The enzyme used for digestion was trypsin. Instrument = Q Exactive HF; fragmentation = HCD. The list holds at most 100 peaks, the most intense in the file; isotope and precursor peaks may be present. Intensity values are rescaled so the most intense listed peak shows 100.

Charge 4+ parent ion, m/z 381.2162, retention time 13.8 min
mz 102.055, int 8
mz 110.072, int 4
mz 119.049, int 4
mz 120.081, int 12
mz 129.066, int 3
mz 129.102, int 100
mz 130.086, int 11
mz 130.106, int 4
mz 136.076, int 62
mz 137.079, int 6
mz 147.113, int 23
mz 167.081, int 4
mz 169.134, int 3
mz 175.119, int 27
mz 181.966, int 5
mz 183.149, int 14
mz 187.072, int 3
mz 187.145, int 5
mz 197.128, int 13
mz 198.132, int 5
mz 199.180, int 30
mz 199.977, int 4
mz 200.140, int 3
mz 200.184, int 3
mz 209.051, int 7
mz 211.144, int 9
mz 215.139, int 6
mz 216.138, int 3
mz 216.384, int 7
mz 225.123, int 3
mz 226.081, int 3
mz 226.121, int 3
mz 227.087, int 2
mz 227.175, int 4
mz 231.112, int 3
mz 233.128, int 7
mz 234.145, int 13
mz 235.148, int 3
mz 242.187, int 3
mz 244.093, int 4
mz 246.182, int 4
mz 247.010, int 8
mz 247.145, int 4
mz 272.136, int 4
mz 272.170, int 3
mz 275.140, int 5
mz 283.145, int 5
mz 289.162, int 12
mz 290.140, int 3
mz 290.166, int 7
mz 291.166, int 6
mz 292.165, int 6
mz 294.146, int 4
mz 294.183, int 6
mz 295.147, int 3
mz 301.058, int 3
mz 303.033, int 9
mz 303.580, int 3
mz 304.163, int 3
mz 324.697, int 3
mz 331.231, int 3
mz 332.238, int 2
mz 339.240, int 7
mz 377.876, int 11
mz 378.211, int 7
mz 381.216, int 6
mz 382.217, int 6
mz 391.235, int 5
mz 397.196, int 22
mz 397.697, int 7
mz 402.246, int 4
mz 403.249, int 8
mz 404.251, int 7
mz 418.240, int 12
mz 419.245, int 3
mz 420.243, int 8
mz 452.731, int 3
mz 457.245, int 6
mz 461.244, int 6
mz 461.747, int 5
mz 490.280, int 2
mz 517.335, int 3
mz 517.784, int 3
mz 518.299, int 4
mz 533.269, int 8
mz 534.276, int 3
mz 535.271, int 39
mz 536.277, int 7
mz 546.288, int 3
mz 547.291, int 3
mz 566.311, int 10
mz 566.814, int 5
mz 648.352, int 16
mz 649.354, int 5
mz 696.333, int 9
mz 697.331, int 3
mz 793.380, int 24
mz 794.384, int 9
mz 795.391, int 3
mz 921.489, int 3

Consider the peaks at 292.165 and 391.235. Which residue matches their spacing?
Spacing 99.070 -> valine (V), residue mass 99.068.

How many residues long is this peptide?
Residue count: 12.

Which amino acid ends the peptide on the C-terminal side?
R, arginine.

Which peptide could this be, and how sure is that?
  YKVPLKPYDKDR [0.99]

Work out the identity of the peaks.
immonium Y (136.076); y1 (175.119); y6 (793.380); y6 2+ (397.196); y3 (418.240); y9 3+ (377.876); y9 2+ (566.311); y5 (696.333); y6 isotope (794.384); y4 (533.269); internal PLK (339.240); y6 2+ isotope (397.697); y9 3+ isotope (378.211); y7 2+ (461.244); b2 (292.165); prec 4+ (381.216); immonium Y isotope (137.079); y7 2+ isotope (461.747); b3 (391.235); y9 2+ isotope (566.814); b2-NH3 (275.140); y2-H2O (272.136); y6 2nd isotope (795.391); y5 isotope (697.331); y3 isotope (419.245); y7-NH3 2+ (452.731); y8 2+ (517.784); y4 isotope (534.276)

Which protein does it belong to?
Ribosomal protein S4 (H312_00789, A0A059F428), residues 10 to 21.